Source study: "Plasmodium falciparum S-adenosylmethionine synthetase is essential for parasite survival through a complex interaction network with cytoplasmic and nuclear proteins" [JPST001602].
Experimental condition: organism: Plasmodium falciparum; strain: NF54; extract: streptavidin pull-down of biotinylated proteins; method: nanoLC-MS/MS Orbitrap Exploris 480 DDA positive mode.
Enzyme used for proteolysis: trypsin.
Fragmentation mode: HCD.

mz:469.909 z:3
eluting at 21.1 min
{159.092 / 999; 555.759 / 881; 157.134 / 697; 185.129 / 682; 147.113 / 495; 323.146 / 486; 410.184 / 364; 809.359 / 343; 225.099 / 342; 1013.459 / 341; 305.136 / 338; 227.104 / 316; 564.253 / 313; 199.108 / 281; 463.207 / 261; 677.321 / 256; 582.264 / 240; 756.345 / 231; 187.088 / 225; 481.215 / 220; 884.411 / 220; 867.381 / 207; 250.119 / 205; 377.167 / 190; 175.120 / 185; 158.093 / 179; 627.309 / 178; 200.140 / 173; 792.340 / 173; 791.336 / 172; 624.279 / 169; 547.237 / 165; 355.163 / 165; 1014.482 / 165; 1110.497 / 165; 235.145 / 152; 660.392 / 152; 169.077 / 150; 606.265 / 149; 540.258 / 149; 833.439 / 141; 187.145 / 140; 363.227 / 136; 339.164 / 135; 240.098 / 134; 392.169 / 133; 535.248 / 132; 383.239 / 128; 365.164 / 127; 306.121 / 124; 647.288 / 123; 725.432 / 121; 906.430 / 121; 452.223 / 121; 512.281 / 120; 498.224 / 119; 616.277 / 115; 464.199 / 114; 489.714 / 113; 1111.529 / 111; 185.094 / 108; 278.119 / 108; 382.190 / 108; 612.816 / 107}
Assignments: 147.113 y1, 383.239 y3, 512.281 y4, 627.309 y5, 756.345 y6, 884.411 y7, 1013.459 y8, 1110.497 y9, 555.759 y9(2+), 185.129 b2, 867.381 y7-17, 498.224 y8-18(2+), 547.237 y9-17(2+), 157.134 a2, 355.163 internal PEQ
Call: LALPEQEDEHVK (prob. 99%)
Modifications: none
Formula: C61H98N16O22
Calculated mass: 1406.7042 Da
Matched intensity: 33%
Cleavages seen: 9 of 11
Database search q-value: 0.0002
Measured neutral mass: 1406.705 Da
Order not shown by the fragments: L1-A2, H10-V11